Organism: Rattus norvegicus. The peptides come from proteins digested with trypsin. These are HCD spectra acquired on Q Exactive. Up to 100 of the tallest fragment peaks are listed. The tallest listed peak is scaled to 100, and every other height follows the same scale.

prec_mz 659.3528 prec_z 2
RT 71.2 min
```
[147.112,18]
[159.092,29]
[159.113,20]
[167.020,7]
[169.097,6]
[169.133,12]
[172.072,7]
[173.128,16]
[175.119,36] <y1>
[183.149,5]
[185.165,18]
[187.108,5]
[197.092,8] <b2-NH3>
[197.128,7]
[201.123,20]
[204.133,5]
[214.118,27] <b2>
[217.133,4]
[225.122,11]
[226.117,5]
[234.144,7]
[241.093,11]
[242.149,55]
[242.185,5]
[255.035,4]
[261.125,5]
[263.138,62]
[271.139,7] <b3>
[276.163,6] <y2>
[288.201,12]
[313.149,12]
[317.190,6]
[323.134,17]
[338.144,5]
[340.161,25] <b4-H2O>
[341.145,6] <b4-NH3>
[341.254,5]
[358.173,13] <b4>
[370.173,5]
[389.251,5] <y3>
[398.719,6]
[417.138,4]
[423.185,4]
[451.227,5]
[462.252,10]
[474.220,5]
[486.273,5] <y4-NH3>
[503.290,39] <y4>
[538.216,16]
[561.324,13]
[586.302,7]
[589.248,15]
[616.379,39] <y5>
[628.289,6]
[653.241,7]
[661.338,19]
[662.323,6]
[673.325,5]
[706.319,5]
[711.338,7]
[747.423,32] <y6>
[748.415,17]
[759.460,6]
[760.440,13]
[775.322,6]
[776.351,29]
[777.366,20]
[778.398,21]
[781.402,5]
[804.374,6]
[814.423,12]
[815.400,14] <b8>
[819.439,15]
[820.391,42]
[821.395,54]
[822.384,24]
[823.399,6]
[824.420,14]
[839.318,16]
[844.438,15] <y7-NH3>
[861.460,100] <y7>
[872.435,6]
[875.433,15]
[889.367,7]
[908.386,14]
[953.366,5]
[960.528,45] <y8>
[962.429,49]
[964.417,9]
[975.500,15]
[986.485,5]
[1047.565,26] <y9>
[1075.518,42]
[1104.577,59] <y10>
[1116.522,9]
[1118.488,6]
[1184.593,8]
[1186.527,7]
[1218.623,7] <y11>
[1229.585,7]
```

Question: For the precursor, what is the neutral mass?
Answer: Multiplying (m/z − 1.00728) by 2 gives a neutral mass of 1316.691 Da.

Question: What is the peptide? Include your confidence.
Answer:
  VNGSVNMLNLTR 99%

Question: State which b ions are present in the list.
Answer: b2, b3, b4 and b8.